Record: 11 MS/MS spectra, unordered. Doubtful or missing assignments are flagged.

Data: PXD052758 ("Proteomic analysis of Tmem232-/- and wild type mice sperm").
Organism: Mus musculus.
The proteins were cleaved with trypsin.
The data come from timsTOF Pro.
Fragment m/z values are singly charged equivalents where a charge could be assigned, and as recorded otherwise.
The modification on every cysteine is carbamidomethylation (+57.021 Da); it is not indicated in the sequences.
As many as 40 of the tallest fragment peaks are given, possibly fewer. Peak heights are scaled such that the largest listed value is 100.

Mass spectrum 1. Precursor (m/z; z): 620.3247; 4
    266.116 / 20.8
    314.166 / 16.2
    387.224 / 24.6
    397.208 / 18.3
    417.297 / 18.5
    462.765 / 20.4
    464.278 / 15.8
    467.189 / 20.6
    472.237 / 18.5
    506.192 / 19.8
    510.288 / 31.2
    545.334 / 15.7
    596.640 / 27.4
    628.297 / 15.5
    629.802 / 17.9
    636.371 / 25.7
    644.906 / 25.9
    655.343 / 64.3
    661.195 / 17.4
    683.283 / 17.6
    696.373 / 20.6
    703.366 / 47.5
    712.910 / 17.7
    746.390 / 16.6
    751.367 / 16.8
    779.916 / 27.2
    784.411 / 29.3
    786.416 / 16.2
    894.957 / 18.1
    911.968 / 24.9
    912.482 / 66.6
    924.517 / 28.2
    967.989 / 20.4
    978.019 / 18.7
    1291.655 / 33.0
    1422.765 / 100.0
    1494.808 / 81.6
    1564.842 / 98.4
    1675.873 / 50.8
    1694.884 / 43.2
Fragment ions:
m/z 314.166: b3
m/z 397.208: b4-H2O
m/z 462.765: y7^2
m/z 472.237: int. TLQE
m/z 510.288: b5-H2O
m/z 545.334: y4
m/z 655.343: y10^2
m/z 703.366: y11-NH3^2
m/z 911.968: y15^2
m/z 924.517: y7
m/z 1291.655: y10-H2O
m/z 1422.765: y11
m/z 1564.842: y13
m/z 1675.873: y14-H2O
Rank 1: LEATLQEEAAIQQEHLEELKR
Reliability: good, 90%
Monoisotopic mass: 2477.2762 Da
From protein: Mitochondrial proton/calcium exchanger protein (Letm1, Q9Z2I0)
Residues: 465-485

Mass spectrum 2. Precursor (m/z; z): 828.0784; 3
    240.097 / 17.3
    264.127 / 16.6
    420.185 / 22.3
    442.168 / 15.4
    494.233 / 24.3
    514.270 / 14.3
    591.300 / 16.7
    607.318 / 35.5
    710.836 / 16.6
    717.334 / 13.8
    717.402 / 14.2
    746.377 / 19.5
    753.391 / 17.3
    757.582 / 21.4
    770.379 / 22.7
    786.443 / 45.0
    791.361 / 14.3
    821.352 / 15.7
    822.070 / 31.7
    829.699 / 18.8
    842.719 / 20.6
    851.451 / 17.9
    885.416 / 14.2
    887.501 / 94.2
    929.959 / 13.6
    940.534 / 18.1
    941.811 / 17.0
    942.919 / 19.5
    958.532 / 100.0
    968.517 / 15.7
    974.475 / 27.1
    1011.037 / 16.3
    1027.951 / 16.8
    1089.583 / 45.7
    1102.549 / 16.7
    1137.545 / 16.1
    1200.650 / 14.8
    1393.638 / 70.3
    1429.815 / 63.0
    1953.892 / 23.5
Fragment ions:
m/z 420.185: int. YQQ
m/z 494.233: b4
m/z 607.318: b5
m/z 746.377: y13-NH3^2
m/z 770.379: b6
m/z 786.443: y7
m/z 822.070: parent-H2O^3
m/z 887.501: y8
m/z 929.959: y16-NH3^2
m/z 940.534: y9-H2O
m/z 958.532: y9
m/z 974.475: b8
m/z 1089.583: y10
m/z 1137.545: b9
m/z 1393.638: b11
m/z 1953.892: b17
Rank 1: ELHNIYGFYQQMATAEGLIQR
Reliability: firm, 99%
Monoisotopic mass: 2481.2111 Da
From protein: Neutral alpha-glucosidase C (Ganc, Q8BVW0)
Residues: 523-543

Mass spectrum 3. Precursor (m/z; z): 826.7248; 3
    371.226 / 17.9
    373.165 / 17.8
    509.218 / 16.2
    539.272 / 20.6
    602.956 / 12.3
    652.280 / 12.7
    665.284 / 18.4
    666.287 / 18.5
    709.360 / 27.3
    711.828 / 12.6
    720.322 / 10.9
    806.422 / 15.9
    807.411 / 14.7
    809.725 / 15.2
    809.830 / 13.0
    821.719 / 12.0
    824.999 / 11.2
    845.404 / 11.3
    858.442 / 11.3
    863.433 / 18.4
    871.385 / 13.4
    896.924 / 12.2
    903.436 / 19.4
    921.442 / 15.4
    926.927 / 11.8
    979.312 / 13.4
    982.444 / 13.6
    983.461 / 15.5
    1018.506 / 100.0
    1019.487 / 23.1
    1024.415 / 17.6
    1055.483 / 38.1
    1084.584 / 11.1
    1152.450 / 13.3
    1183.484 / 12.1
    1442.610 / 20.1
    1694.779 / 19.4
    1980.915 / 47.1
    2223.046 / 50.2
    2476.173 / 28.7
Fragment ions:
m/z 373.165: b3
m/z 665.284: b12-H2O^2
m/z 903.436: y9-H2O
m/z 921.442: y9
m/z 1018.506: y10
m/z 1183.484: b11-NH3
Rank 1: DEKPETDNSPSFIPSALSGETEK
Reliability: tentative, 60%

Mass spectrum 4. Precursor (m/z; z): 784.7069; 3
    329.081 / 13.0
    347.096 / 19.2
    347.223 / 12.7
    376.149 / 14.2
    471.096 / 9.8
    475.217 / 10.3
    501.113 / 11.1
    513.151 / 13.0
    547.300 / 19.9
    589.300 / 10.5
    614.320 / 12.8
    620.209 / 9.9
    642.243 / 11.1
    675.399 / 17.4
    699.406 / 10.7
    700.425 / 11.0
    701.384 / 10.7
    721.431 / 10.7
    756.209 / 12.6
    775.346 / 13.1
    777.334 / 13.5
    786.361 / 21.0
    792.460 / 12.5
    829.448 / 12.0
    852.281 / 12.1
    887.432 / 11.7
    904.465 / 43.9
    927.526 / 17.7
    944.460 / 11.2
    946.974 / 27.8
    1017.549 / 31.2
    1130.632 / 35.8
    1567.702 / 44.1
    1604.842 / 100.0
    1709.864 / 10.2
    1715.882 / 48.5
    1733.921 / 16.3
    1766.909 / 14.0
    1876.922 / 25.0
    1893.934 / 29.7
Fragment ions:
m/z 347.096: b3
m/z 376.149: int. PDY
m/z 475.217: int. PDYV
m/z 547.300: y4
m/z 620.209: b5
m/z 675.399: y5
m/z 701.384: int. PDYVLL
m/z 887.432: y7-NH3
m/z 904.465: y7
m/z 946.974: y15^2
m/z 1017.549: y8
m/z 1130.632: y9
m/z 1604.842: y13
m/z 1715.882: y14-NH3
Rank 1: EGCICQPDYVLLNDKCVLR
Reliability: firm, 99%
Monoisotopic mass: 2351.1072 Da

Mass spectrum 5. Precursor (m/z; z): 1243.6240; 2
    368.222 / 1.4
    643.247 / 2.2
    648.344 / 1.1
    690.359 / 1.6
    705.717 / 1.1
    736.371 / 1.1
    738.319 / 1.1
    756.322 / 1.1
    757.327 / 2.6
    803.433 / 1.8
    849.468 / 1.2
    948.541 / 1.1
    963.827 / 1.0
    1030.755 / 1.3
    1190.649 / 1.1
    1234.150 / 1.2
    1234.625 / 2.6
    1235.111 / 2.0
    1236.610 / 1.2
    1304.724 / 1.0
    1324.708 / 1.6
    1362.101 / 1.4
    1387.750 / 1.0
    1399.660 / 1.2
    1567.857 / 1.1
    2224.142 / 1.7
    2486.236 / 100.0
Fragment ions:
m/z 643.247: b5
m/z 648.344: y5
m/z 738.319: b6-H2O
m/z 756.322: b6
m/z 1190.649: y11
m/z 1234.625: parent-H2O^2
m/z 1235.111: parent-NH3^2
m/z 1567.857: y14
m/z 2224.142: y19
m/z 2486.236: parent
Rank 1: FDHNEIYTYIGSVVISVNPYR
Reliability: good, 90%
Monoisotopic mass: 2485.2278 Da
From protein: Unconventional myosin-Ib (Myo1b, P46735)
Residues: 39-59

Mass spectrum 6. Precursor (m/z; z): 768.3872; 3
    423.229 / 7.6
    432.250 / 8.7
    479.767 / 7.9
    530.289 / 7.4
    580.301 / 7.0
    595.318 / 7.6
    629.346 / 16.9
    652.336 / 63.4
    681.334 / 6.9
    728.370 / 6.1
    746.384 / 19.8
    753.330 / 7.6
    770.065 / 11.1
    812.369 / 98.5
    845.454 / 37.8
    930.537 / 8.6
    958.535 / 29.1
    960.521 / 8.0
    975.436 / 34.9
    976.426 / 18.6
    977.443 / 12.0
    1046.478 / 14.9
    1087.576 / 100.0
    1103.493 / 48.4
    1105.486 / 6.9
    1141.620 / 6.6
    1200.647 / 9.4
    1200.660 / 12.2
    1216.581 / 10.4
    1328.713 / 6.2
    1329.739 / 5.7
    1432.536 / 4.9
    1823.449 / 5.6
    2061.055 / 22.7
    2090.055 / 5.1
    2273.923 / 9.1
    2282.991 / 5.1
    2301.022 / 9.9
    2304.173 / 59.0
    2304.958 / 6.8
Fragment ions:
m/z 423.229: b7^2
m/z 432.250: y4
m/z 479.767: b8^2
m/z 595.318: y5
m/z 629.346: b11^2
m/z 652.336: y6
m/z 728.370: b6-H2O
m/z 746.384: b6
m/z 812.369: y7
m/z 845.454: b7
m/z 930.537: a8
m/z 958.535: b8
m/z 975.436: y8
m/z 1046.478: y9
m/z 1087.576: b9
m/z 1103.493: y10
m/z 1200.660: b10
m/z 1216.581: y11
m/z 1328.713: b12
Rank 1: EYRPSLVLELGAYCGYSAVR
Reliability: firm, 99%
Monoisotopic mass: 2302.1416 Da
From protein: Catechol O-methyltransferase (Comt, O88587)
Residues: 99-118

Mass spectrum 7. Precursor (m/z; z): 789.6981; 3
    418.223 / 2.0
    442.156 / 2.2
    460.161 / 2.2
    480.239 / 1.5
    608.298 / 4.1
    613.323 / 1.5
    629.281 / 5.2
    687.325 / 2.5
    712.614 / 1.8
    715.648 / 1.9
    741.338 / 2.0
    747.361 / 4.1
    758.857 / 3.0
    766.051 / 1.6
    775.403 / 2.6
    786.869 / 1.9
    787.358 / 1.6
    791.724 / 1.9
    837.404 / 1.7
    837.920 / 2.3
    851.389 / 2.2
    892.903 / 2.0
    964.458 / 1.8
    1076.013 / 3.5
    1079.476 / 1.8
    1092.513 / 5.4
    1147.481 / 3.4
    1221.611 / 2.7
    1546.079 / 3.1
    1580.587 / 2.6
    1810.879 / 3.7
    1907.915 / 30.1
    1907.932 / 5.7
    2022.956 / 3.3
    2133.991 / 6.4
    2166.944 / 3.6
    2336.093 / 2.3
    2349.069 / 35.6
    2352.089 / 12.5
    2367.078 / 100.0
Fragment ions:
m/z 442.156: b4-H2O
m/z 460.161: b4
m/z 480.239: y4
m/z 608.298: y5
m/z 629.281: b11-NH3^2
m/z 758.857: b13^2
m/z 837.404: y14^2
m/z 851.389: y7
m/z 964.458: y8
m/z 1076.013: y18^2
m/z 1221.611: y10
m/z 1810.879: y15
m/z 1907.932: y16
m/z 2022.956: y17
m/z 2133.991: y18-NH3
m/z 2367.078: parent
Rank 1: ESQDPHSIHDKELQDQEFGK
Reliability: firm, 99%
Monoisotopic mass: 2366.0775 Da
From protein: 182 kDa tankyrase-1-binding protein (Tnks1bp1, P58871)
Residues: 844-863

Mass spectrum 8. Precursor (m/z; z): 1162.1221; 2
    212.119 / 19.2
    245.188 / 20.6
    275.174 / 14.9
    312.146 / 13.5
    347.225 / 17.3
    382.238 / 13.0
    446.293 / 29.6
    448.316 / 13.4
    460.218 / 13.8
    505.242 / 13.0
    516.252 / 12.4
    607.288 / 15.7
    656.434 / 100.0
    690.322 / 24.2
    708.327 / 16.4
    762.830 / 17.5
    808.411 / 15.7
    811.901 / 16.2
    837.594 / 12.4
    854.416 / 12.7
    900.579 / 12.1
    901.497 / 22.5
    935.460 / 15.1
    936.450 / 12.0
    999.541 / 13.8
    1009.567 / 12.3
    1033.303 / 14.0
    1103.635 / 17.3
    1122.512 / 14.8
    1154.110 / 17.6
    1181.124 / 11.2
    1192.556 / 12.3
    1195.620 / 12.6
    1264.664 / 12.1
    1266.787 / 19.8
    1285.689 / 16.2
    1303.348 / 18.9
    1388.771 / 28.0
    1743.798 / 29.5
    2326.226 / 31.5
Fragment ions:
m/z 347.225: y3
m/z 446.293: y4
m/z 460.218: int. SSWV
m/z 656.434: y6
m/z 690.322: b6-H2O
m/z 708.327: b6
m/z 901.497: y16^2
m/z 935.460: b8
m/z 1388.771: y13
Rank 1: TVFSSWVQQSATTMLPLVISK
Reliability: good, 90%
Monoisotopic mass: 2322.2294 Da
From protein: Peroxisomal ATPase PEX1 (Pex1, Q5BL07)
Residues: 463-483

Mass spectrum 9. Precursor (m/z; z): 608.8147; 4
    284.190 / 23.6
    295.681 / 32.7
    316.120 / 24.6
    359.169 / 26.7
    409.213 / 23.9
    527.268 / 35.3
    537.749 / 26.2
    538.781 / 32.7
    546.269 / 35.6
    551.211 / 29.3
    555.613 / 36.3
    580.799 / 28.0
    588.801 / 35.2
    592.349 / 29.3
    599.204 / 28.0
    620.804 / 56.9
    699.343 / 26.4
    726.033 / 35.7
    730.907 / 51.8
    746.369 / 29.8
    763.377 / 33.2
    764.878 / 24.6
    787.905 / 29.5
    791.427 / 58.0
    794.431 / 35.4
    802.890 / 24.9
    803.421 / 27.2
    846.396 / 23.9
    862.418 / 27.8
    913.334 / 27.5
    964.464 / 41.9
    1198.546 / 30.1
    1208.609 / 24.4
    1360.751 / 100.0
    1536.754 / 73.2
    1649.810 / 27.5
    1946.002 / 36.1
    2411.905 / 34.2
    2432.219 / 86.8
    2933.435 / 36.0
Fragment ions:
m/z 527.268: y4
m/z 538.781: y9^2
m/z 620.804: b11-NH3^2
m/z 726.033: y19^3
m/z 794.431: y14^2
m/z 1946.002: b18-NH3
Rank 1: KQGCKNEEVLAVLGHELGHWK
Reliability: tentative, 60%

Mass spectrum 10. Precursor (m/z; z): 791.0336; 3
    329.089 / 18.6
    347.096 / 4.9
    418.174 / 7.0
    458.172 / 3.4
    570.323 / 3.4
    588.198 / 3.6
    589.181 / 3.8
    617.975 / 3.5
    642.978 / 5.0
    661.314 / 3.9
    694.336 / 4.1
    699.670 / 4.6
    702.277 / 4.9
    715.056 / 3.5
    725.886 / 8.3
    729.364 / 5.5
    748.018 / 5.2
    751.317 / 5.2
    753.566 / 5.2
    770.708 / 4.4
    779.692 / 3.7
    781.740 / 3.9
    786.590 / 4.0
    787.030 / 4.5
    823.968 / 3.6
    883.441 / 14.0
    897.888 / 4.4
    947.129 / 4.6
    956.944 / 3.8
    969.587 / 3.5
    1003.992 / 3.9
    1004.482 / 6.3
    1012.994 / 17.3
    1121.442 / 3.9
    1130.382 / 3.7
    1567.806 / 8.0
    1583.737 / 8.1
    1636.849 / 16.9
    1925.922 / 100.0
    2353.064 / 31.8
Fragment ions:
m/z 329.089: b3-H2O
m/z 347.096: b3
m/z 588.198: b5-H2O
m/z 725.886: y11^2
m/z 748.018: y18^3
m/z 883.441: y14^2
m/z 1003.992: y16-H2O^2
m/z 1004.482: y16-NH3^2
m/z 1012.994: y16^2
m/z 1636.849: y13
m/z 1925.922: y15
Rank 1: EGCVCEADYVLREDKCVLR
Reliability: good, 90%
Monoisotopic mass: 2370.0766 Da

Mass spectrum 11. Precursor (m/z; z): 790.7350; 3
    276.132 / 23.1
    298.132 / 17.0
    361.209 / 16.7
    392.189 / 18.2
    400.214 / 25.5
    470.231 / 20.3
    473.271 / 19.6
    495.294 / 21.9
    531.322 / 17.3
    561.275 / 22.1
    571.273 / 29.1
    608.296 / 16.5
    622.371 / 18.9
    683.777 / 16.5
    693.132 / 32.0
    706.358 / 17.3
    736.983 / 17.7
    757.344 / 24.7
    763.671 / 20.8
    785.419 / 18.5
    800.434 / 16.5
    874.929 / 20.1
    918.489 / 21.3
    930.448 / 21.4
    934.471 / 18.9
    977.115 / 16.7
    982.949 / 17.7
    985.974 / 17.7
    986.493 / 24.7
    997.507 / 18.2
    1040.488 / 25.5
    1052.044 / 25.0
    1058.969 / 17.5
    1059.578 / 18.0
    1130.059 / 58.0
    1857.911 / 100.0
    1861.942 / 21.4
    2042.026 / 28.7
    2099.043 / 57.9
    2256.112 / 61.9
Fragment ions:
m/z 400.214: b5
m/z 495.294: b6-H2O
m/z 918.489: y9
m/z 1857.911: y18
m/z 2042.026: y20
m/z 2099.043: y21
Rank 1: ISAGAIEESVLSHGTVADCAVVGK
Reliability: tentative, 60%